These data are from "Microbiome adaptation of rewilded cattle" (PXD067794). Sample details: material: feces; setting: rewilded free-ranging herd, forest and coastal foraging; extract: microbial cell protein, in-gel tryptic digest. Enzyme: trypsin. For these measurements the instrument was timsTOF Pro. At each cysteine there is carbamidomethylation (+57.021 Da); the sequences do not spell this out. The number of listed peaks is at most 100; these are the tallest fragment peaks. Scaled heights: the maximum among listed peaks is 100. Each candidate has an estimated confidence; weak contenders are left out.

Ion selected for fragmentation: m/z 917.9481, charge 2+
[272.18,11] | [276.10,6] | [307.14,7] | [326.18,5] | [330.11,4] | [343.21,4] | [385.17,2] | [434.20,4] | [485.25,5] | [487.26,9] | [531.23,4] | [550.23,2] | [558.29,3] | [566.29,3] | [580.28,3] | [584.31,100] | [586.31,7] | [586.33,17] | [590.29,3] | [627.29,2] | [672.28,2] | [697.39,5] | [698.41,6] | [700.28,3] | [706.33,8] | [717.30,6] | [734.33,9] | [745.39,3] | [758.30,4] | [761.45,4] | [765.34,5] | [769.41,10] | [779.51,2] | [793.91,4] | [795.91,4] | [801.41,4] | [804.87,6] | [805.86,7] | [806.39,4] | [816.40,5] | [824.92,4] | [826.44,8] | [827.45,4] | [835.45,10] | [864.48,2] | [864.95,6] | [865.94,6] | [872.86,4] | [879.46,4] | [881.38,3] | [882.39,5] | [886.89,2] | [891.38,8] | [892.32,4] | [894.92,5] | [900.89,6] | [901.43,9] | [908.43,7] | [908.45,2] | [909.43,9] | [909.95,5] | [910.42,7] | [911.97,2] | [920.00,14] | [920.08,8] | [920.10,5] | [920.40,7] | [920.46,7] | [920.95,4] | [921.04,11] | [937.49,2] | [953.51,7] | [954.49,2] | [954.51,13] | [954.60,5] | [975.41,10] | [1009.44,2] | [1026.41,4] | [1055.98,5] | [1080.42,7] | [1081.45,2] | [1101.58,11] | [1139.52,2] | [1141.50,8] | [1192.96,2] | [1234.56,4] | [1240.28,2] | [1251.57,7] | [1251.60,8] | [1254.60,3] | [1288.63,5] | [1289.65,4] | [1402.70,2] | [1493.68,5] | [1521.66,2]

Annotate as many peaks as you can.
584.31	y6
272.18	y2
1101.58	y10
487.26	y5
909.43	parent-NH3 2+
734.33	b6
706.33	a6
826.44	y8
307.14	a3
1251.57	b10
717.30	b6-NH3
326.18	y3-NH3
697.39	y7
343.21	y3
531.23	b5-NH3
434.20	b4
1234.56	b10-NH3
566.29	y6-H2O
881.38	b7
1009.44	b8
937.49	y9-NH3
954.49	y9

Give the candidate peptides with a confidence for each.
GNYVNWFQQ[+0.9840]IPGSAPR
Probability: 0.98

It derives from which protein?
Ig lamda chain variable region (A0A6B9SCV7), residues 34 to 49 (not unique: other genes encoding it, 2).